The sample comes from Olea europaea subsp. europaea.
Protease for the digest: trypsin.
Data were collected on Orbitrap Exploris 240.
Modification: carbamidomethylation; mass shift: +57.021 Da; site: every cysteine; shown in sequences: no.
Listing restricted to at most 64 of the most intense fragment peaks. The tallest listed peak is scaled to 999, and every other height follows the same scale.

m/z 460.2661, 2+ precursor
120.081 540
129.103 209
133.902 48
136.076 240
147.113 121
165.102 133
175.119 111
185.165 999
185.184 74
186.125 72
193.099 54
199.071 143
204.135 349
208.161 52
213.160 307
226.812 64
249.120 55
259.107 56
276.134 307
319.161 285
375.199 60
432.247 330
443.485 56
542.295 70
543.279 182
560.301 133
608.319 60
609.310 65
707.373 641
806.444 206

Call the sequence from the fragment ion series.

Taking the precursor at m/z 460.2661 with its charge of 2+, we get a neutral mass of 918.518 Da.

Here is the y series, read from the C-terminus and starting from water plus a proton (19.018):
y1 147.113: +128.095 = K
y2 204.135: +57.022 = G
y3 319.161: +115.026 = D
y4 432.247: +113.086 = L/I
y5 560.301: +128.054 = Q
y6 707.373: +147.072 = F
y7 806.444: +99.071 = V
From the final y ion to the full peptide (MH+): 113.08 = L/I

The peptide that matches is IVFQLDGK, with a calculated mass of 918.517 Da. Telling L from I takes more than these masses.

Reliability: secure, 99%
Peak assignments: 147.113 = y1 | 204.135 = y2 | 319.161 = y3 | 432.247 = y4 | 560.301 = y5 | 707.373 = y6 | 806.444 = y7 | 213.160 = b2 | 129.103 = y1-H2O | 186.125 = y2-H2O | 542.295 = y5-H2O | 543.279 = y5-NH3 | 185.165 = a2 | 276.134 = internal FQ | 120.081 = immonium F